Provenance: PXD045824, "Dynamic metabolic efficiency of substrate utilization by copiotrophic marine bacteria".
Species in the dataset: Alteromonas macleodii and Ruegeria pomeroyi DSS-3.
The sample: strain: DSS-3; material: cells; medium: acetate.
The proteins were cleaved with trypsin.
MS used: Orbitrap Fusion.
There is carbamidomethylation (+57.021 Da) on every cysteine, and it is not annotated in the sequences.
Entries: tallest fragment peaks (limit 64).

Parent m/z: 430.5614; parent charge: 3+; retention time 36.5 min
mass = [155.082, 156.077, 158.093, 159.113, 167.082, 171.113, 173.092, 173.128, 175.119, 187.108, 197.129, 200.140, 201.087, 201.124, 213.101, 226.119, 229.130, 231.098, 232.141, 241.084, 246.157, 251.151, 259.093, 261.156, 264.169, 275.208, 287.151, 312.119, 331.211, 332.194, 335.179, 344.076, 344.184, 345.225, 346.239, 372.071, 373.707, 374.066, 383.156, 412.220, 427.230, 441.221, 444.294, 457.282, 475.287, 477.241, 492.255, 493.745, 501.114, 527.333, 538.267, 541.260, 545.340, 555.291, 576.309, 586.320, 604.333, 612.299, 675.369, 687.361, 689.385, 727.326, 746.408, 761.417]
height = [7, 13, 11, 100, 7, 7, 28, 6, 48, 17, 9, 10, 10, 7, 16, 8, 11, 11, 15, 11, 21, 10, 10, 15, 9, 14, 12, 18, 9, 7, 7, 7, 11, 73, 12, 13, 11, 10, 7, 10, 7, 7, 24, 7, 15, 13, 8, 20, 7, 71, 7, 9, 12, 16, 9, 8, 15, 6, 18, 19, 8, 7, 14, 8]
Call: IHGTTQPQTIGH
Posterior probability: 0.75
Neutral mass: 1288.662 Da
Peak identities: 156.077 y1, 213.101 y2, 427.230 y4, 555.291 y5, 251.151 b2, 538.267 y5-NH3, 492.255 b5-H2O